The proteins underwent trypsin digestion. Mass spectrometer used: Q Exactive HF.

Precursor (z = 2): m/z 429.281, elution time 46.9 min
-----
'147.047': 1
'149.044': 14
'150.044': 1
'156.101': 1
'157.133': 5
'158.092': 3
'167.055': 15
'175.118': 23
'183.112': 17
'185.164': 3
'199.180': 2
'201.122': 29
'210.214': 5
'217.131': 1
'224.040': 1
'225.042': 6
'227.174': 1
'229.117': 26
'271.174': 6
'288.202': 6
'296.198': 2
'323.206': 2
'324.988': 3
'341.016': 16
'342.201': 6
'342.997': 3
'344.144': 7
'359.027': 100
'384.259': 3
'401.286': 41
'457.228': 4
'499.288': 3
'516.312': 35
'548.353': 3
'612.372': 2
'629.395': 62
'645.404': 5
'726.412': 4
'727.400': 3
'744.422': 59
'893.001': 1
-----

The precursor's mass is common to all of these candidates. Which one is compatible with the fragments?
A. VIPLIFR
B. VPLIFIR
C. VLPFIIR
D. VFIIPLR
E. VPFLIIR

C (VLPFIIR). Matched b and y ions: 4 for A, 3 for B, 6 for C, 2 for D and 3 for E.

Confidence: 90%
Ions assigned: y1 175.118, y2 288.202, y3 401.286, y4 548.353, y5 645.404, y5^2+ 323.206, y1-NH3 158.092, y2-NH3 271.174, y3-NH3 384.259, a2 185.164